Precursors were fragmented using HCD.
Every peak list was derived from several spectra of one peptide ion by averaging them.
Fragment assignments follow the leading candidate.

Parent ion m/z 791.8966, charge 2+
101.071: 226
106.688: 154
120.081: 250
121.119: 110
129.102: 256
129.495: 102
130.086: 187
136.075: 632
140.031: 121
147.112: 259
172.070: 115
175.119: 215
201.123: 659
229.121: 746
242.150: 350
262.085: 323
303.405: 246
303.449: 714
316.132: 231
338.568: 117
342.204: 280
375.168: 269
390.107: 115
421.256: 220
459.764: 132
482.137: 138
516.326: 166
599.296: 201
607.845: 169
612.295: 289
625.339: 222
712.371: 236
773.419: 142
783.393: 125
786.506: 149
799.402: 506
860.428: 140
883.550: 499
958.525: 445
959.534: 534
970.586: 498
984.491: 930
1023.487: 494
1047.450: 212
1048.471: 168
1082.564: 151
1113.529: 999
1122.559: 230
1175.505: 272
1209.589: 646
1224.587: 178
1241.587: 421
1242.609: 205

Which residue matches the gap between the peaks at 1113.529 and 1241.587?
The peaks are 128.058 apart, matching glutamine (Q) with residue mass 128.059.

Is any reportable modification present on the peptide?
No modifications to list.

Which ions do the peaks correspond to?
101.071 (immonium Q), 120.081 (immonium F), 201.123 (a2), 229.121 (b2), 342.204 (b3), 421.256 (y3), 599.296 (b5), 612.295 (y11-H2O 2+), 625.339 (y5), 712.371 (y6), 783.393 (precursor-NH3 2+), 799.402 (y7), 984.491 (y9), 1113.529 (y10), 1224.587 (y11-NH3), 1241.587 (y11), 1242.609 (y11 13C)

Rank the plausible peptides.
1) DLLQEGQSSGFRVF	99%

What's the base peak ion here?
m/z 1113.529 is due to y10, that is, the last 10 residues (EGQSSGFRVF), charge 1+.

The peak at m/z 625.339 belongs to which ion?
Identity of m/z 625.339: y5 - the last 5 residues (GFRVF), charge 1+.

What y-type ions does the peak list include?
y3, y5, y6, y7, y9, y10 and y11.